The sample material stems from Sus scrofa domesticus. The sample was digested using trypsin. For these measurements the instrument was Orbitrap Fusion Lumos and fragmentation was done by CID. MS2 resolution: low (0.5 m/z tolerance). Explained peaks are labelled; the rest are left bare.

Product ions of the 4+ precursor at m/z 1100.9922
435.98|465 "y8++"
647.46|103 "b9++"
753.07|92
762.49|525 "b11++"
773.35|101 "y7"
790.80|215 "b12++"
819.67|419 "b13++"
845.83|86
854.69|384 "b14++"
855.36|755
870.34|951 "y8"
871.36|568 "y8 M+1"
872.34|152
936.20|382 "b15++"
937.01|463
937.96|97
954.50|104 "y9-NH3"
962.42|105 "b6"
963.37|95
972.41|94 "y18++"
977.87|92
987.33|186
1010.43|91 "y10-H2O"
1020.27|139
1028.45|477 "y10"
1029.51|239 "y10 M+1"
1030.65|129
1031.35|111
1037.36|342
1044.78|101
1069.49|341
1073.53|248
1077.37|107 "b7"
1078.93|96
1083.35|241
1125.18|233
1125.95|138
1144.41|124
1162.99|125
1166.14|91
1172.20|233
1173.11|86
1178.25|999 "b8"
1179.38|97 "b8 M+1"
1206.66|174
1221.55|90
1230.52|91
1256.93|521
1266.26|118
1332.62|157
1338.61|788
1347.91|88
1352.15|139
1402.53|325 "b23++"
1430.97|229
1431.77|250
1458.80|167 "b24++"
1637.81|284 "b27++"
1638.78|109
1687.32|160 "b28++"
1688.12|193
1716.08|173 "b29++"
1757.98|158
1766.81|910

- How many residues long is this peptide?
  38 residues long.

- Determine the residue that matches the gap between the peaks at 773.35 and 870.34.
  Measured gap 96.99 versus residue mass 97.05: a match to proline (P).

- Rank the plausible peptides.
  1. [TMT6plex]-HTSDYEDTDTEGGAYTDQELDETLNDEVGTPPESAITR | 99%

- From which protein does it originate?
  Zona occludens protein 1 (TJP1, A0A8D0VFE9), residues 932 to 969 (shared; other genes: 5).